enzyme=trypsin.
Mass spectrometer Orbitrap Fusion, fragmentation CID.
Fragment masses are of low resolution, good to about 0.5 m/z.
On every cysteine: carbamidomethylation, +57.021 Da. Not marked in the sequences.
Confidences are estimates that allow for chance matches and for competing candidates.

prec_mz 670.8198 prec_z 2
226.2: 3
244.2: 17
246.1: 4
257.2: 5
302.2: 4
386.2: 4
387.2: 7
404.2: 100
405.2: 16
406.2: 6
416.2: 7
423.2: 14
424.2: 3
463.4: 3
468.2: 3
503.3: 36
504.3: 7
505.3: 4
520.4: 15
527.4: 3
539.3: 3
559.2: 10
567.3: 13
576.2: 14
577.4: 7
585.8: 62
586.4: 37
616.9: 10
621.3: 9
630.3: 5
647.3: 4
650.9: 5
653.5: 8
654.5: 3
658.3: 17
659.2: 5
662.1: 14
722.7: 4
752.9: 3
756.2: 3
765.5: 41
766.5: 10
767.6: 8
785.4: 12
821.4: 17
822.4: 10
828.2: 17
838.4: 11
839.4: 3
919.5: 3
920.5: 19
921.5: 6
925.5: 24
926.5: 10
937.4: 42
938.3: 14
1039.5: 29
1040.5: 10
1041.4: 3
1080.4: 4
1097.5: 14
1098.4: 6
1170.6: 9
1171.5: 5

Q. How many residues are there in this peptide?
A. Peptide length = 11 residues.

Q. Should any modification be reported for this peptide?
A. None to report.

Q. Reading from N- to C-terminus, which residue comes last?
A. K (lysine).

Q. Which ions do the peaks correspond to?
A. y2-H2O (226.2) | y2 (244.2) | b3 (302.2) | y3-H2O (386.2) | y3-NH3 (387.2) | y3 (404.2) | y3 13C (405.2) | b4 (416.2) | y7^2+ (463.4) | y4 (503.3) | y4 13C (504.3) | y8^2+ (520.4) | b5-NH3 (559.2) | b5 (576.2) | b5 13C (577.4) | y9^2+ (585.8) | b6-NH3 (658.3) | b6-NH3 13C (659.2) | parent-H2O^2+ (662.1) | y6 (765.5) | y6 13C (766.5) | b7-NH3 (821.4) | b7-NH3 13C (822.4) | b7 (838.4) | b7 13C (839.4) | b8-H2O (919.5) | b8-NH3 (920.5) | b8-NH3 13C (921.5) | y7 (925.5) | y7 13C (926.5) | b8 (937.4) | b8 13C (938.3) | y8 (1039.5) | y8 13C (1040.5) | b9-NH3 (1080.4) | b9 (1097.5) | b9 13C (1098.4) | y9 (1170.6) | y9 13C (1171.5)

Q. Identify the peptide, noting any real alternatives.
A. GIMNCVYVCPK - confident